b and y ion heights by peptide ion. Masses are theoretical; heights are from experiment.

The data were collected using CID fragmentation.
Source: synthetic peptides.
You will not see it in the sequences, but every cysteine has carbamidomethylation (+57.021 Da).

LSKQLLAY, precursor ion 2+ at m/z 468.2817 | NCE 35
754.482 (rel. int. 100)[b7] 683.445 (rel. int. 82)[b6]
182.081 (rel. int. 77)[y1] 253.118 (rel. int. 61)[y2]
735.440 (rel. int. 32)[y6] 570.361 (rel. int. 25)[b5]
377.745 (rel. int. 23)[b7^2+] 822.472 (rel. int. 18)[y7]
366.202 (rel. int. 15)[y3] 201.123 (rel. int. 10)[b2]
457.277 (rel. int. 5)[b4] 607.345 (rel. int. 4)[y5]
329.218 (rel. int. 3)[b3] 479.286 (rel. int. 3)[y4]
342.226 (rel. int. 2)[b6^2+] 411.740 (rel. int. 2)[y7^2+]

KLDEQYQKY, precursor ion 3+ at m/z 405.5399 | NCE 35
438.235 (rel. int. 100)[y3] 601.298 (rel. int. 100)[y4]
307.661 (rel. int. 71)[b5^2+] 614.314 (rel. int. 56)[b5]
389.193 (rel. int. 46)[b6^2+] 182.081 (rel. int. 38)[y1]
301.153 (rel. int. 38)[y4^2+] 357.213 (rel. int. 34)[b3]
517.269 (rel. int. 28)[b8^2+] 310.176 (rel. int. 27)[y2]
486.256 (rel. int. 26)[b4] 453.222 (rel. int. 21)[b7^2+]
242.186 (rel. int. 13)[b2] 487.217 (rel. int. 11)[y7^2+]
365.182 (rel. int. 7)[y5^2+] 905.436 (rel. int. 7)[b7]
219.621 (rel. int. 6)[y3^2+] 243.632 (rel. int. 5)[b4^2+]
429.703 (rel. int. 5)[y6^2+] 543.759 (rel. int. 5)[y8^2+]
777.378 (rel. int. 5)[b6]

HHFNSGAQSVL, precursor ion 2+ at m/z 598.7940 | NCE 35
533.247 (rel. int. 100)[b10^2+] 483.712 (rel. int. 76)[b9^2+]
440.196 (rel. int. 34)[b8^2+] 879.386 (rel. int. 21)[b8]
751.327 (rel. int. 14)[b7] 966.418 (rel. int. 10)[b9]
536.236 (rel. int. 7)[b4] 275.125 (rel. int. 3)[b2]
376.167 (rel. int. 3)[b7^2+] 446.261 (rel. int. 3)[y4]

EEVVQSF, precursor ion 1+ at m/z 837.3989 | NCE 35
672.320 (rel. int. 100)[b6] 585.288 (rel. int. 93)[b5]
381.177 (rel. int. 63)[y3] 480.245 (rel. int. 33)[y4]
358.161 (rel. int. 31)[b3] 457.229 (rel. int. 27)[b4]
579.314 (rel. int. 25)[y5] 259.092 (rel. int. 3)[b2]

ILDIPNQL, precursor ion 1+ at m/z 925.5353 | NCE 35
471.256 (rel. int. 100)[y4] 794.441 (rel. int. 10)[b7]
584.340 (rel. int. 4)[y5] 342.202 (rel. int. 2)[b3]
666.382 (rel. int. 2)[b6] 699.367 (rel. int. 2)[y6]
374.203 (rel. int. 1)[y3] 455.286 (rel. int. 1)[b4]

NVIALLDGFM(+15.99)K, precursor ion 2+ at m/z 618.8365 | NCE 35
1023.554 (rel. int. 100)[y9] 910.470 (rel. int. 92)[y8]
726.349 (rel. int. 62)[y6] 498.238 (rel. int. 58)[y4]
511.324 (rel. int. 52)[b5] 839.433 (rel. int. 49)[y7]
327.203 (rel. int. 47)[b3] 613.265 (rel. int. 39)[y5]
398.240 (rel. int. 34)[b4] 512.281 (rel. int. 32)[y9^2+]
739.435 (rel. int. 32)[b7] 214.119 (rel. int. 26)[b2]
1090.560 (rel. int. 21)[b10] 441.217 (rel. int. 16)[y3]
796.456 (rel. int. 8)[b8] 624.408 (rel. int. 6)[b6]
294.148 (rel. int. 5)[y2] 943.525 (rel. int. 5)[b9]
561.815 (rel. int. 3)[y10^2+]

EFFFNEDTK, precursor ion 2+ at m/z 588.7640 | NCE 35
571.255 (rel. int. 100)[b4] 606.273 (rel. int. 97)[y5]
450.709 (rel. int. 71)[y7^2+] 753.341 (rel. int. 71)[y6]
900.410 (rel. int. 41)[y7] 492.230 (rel. int. 34)[y4]
363.187 (rel. int. 16)[y3] 277.118 (rel. int. 12)[b2]
685.298 (rel. int. 10)[b5] 248.160 (rel. int. 9)[y2]
524.243 (rel. int. 9)[y8^2+] 929.368 (rel. int. 7)[b7]
1030.415 (rel. int. 7)[b8] 424.187 (rel. int. 5)[b3]
377.174 (rel. int. 3)[y6^2+] 814.341 (rel. int. 2)[b6]

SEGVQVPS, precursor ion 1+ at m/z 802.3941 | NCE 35
501.230 (rel. int. 100)[b5] 373.172 (rel. int. 24)[b4]
430.230 (rel. int. 18)[y4] 302.171 (rel. int. 16)[y3]
274.103 (rel. int. 11)[b3] 586.320 (rel. int. 6)[y6]

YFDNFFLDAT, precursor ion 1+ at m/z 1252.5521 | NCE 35
1133.494 (rel. int. 100)[b9] 1062.457 (rel. int. 40)[b8]
947.430 (rel. int. 20)[b7] 687.277 (rel. int. 13)[b5]
834.346 (rel. int. 11)[b6] 713.350 (rel. int. 5)[y6]
566.282 (rel. int. 3)[y5] 827.393 (rel. int. 3)[y7]
426.166 (rel. int. 2)[b3] 942.420 (rel. int. 2)[y8]
1089.489 (rel. int. 1)[y9]